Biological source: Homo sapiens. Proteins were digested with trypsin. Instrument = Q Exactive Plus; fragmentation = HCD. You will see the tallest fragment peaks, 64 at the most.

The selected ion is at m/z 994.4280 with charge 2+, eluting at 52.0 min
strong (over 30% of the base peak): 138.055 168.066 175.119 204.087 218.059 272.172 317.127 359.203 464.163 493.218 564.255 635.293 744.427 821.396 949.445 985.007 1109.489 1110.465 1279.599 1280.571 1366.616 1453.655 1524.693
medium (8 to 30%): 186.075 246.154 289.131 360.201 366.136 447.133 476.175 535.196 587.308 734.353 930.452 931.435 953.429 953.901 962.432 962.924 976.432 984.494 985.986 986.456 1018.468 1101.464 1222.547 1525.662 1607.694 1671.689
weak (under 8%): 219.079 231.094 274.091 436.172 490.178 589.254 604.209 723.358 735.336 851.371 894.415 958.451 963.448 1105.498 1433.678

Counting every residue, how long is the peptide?
The peptide has 19 residues.

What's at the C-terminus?
It is arginine (R).

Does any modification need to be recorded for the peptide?
Yes. On the peptide: carbamidomethylation on C1, oxidation on M4, carbamidomethylation on C10 and carbamidomethylation on C17.

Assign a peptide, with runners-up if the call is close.
- C[Carbamidomethyl]GVM[Oxidation]ASSGLC[Carbamidomethyl]QSVAASC[Carbamidomethyl]AR 99%

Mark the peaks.
175.119 [y1]; 218.059 [b2]; 219.079 [int(M[Oxidation]A)]; 246.154 [y2]; 289.131 [a3]; 317.127 [b3]; 464.163 [b4]; 493.218 [y4]; 535.196 [b5]; 564.255 [y5]; 635.293 [y6]; 734.353 [y7]; 821.396 [y8]; 931.435 [y9-H2O]; 949.445 [y9]; 962.432 [p-CH4SO 2+]; 1109.489 [y10]; 1222.547 [y11]; 1279.599 [y12]; 1366.616 [y13]; 1453.655 [y14]; 1524.693 [y15]